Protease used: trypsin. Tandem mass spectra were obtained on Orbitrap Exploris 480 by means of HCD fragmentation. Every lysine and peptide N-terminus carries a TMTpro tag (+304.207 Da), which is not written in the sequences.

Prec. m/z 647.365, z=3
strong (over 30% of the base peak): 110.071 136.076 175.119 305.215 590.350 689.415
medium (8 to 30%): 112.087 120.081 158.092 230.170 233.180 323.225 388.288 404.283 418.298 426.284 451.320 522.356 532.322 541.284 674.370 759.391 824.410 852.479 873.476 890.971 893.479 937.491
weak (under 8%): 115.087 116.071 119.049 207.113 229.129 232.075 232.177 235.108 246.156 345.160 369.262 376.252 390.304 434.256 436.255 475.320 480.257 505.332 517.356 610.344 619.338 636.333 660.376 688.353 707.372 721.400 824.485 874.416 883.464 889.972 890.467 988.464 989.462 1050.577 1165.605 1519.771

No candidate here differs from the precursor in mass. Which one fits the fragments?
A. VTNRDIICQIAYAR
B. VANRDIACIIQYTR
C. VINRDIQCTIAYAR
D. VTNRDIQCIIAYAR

A

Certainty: 0.99
Fragment matches: 136.08 is immonium Y; 175.12 is y1; 305.22 is cleaved tag; 158.09 is y1-NH3; 404.28 is b1; 112.09 is immonium R-NH3; 937.49 is y8; 674.37 is b9(2+); 824.41 is y7; 873.48 is b5-NH3; 229.13 is y2-NH3; 1050.58 is y9; 1165.61 is y10; 1519.77 is y13-NH3; 480.26 is y4; 345.16 is int ICQ; 721.40 is y6; 246.16 is y2; 610.34 is b8(2+); 505.33 is b2